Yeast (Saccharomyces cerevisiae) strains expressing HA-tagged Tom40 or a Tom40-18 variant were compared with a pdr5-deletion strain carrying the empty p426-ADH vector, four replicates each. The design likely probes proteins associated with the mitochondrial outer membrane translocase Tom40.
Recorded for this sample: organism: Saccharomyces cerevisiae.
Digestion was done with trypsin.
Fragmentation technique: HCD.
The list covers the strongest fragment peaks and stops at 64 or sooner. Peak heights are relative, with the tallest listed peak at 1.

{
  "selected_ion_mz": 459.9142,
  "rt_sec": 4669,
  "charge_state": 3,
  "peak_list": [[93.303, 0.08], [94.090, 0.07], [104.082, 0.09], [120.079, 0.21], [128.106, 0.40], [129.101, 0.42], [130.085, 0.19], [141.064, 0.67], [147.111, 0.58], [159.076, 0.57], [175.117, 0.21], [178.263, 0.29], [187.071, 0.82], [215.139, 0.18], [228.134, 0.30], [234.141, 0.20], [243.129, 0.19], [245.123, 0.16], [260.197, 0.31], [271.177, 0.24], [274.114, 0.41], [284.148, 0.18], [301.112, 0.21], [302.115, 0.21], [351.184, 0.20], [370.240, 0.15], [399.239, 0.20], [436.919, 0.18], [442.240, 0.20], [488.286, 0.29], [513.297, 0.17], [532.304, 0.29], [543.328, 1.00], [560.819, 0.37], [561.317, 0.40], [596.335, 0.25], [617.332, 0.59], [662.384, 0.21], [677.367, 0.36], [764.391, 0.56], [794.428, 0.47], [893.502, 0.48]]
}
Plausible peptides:
  ADAGGLVNHPWLK (confidence 0.99)
Modifications: none | Molecular formula: C63H96N18O17 | Calculated mass: 1376.7201 Da | Mass error: +0.5 ppm | Explained intensity: 49% | Order taken from the database: A1-D2, G5-L6, N8-H9, P10-W11
Peak identities:
y1-H2O	129.10
y1-NH3	130.09
y1	147.11
a2	159.08
b2	187.07
GGL internal	228.13
y2	260.20
DAGG internal	301.11
y9^2+	532.30
y4	543.33
y10^2+	560.82
y10^2+ isotope	561.32
y11^2+	596.34
y6	794.43
y7	893.50